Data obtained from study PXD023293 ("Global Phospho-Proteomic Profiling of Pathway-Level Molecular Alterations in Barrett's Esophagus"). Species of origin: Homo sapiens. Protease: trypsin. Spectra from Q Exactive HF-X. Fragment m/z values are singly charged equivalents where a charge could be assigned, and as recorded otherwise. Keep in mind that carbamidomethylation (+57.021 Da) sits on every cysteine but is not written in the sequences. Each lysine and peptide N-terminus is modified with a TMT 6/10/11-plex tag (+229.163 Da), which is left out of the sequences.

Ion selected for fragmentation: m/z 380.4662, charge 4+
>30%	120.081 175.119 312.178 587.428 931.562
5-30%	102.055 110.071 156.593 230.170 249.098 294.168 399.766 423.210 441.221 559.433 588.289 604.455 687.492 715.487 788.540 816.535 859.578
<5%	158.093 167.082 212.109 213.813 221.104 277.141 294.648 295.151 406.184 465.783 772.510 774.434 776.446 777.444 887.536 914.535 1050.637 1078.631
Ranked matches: {"KQTDFEHR": "very high, 99%"}
PTMs: only the fixed ones; Formula: C61[13C]8H109N17[15N]2O19; Calculated mass: 1517.8356 Da; Intensity explained: 86%; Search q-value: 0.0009; Order not shown by the fragments: none
Peaks accounted for: 102.055 (imm. E); 110.071 (imm. H); 120.081 (imm. F); 156.593 (y2^2); 158.093 (y1-17); 175.119 (y1); 212.109 (y3-18^2); 230.170 (tag ion); 294.168 (y2-18); 294.648 (y4^2); 295.151 (y2-17); 312.178 (y2); 399.766 (b3-18^2); 423.210 (y3-18); 441.221 (y3); 559.433 (a1); 587.428 (b1); 588.289 (y4); 687.492 (a2); 715.487 (b2); 788.540 (a3); 816.535 (b3); 914.535 (b4-17); 931.562 (b4); 1050.637 (a5); 1078.631 (b5)